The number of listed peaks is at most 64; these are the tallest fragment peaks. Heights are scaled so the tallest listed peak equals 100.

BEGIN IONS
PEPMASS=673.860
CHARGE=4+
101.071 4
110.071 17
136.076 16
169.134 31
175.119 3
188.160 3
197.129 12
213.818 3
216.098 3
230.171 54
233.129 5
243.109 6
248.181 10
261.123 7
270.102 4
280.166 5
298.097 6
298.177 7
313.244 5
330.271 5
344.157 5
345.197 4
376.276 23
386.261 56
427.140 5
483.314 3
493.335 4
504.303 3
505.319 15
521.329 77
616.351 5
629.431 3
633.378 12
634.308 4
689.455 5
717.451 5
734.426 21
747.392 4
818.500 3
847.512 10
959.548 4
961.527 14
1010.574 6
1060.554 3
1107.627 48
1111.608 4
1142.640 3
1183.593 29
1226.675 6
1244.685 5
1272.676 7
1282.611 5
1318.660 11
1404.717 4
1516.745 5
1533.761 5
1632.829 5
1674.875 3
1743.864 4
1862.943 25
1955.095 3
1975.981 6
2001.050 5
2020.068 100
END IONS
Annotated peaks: y1 = 376.276, y2 = 505.319, y3 = 633.378, y4 = 734.426, y5 = 847.512, y6 = 1010.574, y7 = 1107.627, y8 = 1244.685, y9 = 1404.717, y10 = 1533.761, y11 = 1632.829, y14 = 1975.981, b2 = 521.329, b4 = 717.451, b5 = 818.500, y3-NH3 = 616.351, y8-H2O = 1226.675, y10-NH3 = 1516.745, y12-NH3 = 1743.864, b2-NH3 = 504.303, b8-NH3 = 1142.640, a2 = 493.335, a4 = 689.455, int. PVT-H2O = 280.166, int. PVT = 298.177, int. TNQ = 344.157, int. EC[Carbamidomethyl]H = 427.140, Q immonium = 101.071, H immonium = 110.071, Y immonium = 136.076, whole tag = 230.171
Sequence: YK[TMT6plex]PVTNQVEC[Carbamidomethyl]HPYLTQEK[TMT6plex] [0.99]
Modifications: a TMT 6/10/11-plex tag on K2, carbamidomethylation on C10 and a TMT 6/10/11-plex tag on K18
Elemental formula: C115[13C]8H192N28[15N]2O35S
Calculated mass: 2691.4096 Da
Intensity explained: 50%
Precursor neutral mass: 2691.411 Da
Stretches of unproven order: Y1-K2, P3-V4, N6-Q7

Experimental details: Sample species: Homo sapiens. Sample details: material: esophageal biopsy; multiplexed: Barrett's esophagus, paired adjacent normal and non-Barrett's control biopsies. Proteolytic enzyme: trypsin. The mass spectrometer used for acquisition was Q Exactive HF-X. Peaks come from MaxQuant's processed lists, in which most multiply charged fragments are given as 1+.